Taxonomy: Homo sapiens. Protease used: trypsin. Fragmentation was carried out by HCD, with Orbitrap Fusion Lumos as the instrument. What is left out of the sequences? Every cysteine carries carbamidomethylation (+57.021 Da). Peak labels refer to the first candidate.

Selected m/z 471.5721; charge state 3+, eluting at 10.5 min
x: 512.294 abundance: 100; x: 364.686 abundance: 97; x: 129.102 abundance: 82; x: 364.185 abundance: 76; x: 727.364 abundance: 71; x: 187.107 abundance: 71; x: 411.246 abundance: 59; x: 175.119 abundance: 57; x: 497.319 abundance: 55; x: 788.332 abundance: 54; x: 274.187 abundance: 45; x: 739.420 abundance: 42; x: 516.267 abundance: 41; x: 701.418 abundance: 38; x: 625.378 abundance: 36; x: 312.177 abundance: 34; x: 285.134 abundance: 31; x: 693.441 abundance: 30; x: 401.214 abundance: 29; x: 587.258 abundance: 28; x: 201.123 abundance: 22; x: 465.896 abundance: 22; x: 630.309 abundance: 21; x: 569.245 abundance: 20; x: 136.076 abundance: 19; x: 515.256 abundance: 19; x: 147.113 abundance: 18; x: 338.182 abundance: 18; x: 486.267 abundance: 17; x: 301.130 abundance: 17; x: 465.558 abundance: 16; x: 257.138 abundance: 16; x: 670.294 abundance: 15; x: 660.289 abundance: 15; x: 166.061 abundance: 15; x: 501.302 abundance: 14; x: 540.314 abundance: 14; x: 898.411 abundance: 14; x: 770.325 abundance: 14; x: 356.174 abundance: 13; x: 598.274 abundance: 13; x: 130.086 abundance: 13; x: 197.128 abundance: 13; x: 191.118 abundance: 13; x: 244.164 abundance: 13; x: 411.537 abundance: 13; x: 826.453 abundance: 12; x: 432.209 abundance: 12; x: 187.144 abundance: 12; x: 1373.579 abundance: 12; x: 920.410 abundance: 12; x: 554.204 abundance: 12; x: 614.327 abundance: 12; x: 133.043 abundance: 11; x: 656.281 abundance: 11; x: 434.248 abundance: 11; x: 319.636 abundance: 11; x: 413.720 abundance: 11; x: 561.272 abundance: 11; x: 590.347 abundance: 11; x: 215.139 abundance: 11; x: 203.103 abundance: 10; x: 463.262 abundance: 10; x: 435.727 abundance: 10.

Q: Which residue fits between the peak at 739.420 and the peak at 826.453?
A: They sit 87.033 apart, and that matches serine (S) (residue mass 87.032).

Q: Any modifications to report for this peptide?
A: No, nothing to report.

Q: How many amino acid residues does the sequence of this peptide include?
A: The peptide is 12 residues long.

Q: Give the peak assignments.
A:
y1	175.119
y2	312.177
y3	411.246
y4	512.294
y5	625.378
y6	739.420
y7	826.453
b2	285.134
b5	587.258
b7	788.332
b5-H2O	569.245
b6-H2O	656.281
b7-H2O	770.325
a2	257.138
p-NH3^3	465.896
int(TVH)	338.182

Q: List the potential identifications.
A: HFTNSSNLTVHR (high, 99%)

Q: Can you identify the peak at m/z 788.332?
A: The annotation at m/z 788.332 is b7, which stands for the first 7 residues (HFTNSSN), charge 1+.

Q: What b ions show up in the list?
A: b2, b5 and b7.

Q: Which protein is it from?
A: Zinc finger protein 296 (ZNF296, Q8WUU4), residues 394 to 405.